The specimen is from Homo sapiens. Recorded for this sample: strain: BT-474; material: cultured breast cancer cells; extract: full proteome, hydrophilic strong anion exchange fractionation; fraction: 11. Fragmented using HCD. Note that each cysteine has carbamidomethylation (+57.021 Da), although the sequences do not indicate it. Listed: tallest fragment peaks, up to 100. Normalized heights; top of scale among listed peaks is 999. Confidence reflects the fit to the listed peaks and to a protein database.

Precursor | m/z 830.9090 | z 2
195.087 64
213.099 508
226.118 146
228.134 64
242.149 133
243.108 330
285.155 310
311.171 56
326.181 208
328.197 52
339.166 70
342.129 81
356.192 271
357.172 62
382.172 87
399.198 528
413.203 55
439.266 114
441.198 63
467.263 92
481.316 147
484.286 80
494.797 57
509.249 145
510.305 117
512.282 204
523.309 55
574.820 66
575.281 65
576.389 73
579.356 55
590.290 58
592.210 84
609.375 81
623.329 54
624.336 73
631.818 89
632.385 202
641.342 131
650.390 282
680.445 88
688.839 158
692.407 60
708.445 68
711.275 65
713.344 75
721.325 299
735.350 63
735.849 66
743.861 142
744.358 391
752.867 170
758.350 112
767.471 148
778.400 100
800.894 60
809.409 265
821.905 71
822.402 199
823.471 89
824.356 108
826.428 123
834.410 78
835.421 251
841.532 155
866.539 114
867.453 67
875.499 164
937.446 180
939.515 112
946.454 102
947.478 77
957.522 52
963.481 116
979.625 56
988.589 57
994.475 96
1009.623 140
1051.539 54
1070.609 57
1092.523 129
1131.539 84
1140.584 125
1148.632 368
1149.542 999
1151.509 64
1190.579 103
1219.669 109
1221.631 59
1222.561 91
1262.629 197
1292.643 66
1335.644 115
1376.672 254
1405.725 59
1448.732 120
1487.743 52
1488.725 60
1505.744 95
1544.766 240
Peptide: (carb)-IQNIGEQGHMALLGH
Confidence: 0.99
Not ruled out: -
PTMs: carbamylation on the N-terminus; Elemental formula: C70H113N23O22S; Error: -7.0 ppm; Cleavages seen: 14 of 14; From protein: Pyridoxal-dependent decarboxylase domain-containing protein 1 (PDXDC1, Q6P996); Observed mass: 1659.803 Da; Stretches of unproven order: none
Assignments: [(213.10, "y2"), (326.18, "y3"), (439.27, "y4"), (510.31, "y5"), (641.34, "y6"), (778.40, "y7"), (835.42, "y8"), (963.48, "y9"), (1092.52, "y10"), (1149.54, "y11"), (575.28, "y11++"), (1262.63, "y12"), (631.82, "y12++"), (1376.67, "y13"), (688.84, "y13++"), (752.87, "y14++"), (285.16, "b2"), (399.20, "b3"), (512.28, "b4"), (1222.56, "b11"), (1335.64, "b12"), (1448.73, "b13"), (1505.74, "b14"), (195.09, "y2-H2O"), (946.45, "y9-NH3"), (1131.54, "y11-H2O"), (743.86, "y14-H2O++"), (744.36, "y14-NH3++"), (382.17, "b3-NH3"), (1487.74, "b14-H2O"), (1488.73, "b14-NH3"), (484.29, "a4"), (821.91, "precursor-H2O++"), (822.40, "precursor-NH3++"), (228.13, "int. NI"), (243.11, "int. QN"), (356.19, "int. QNI")]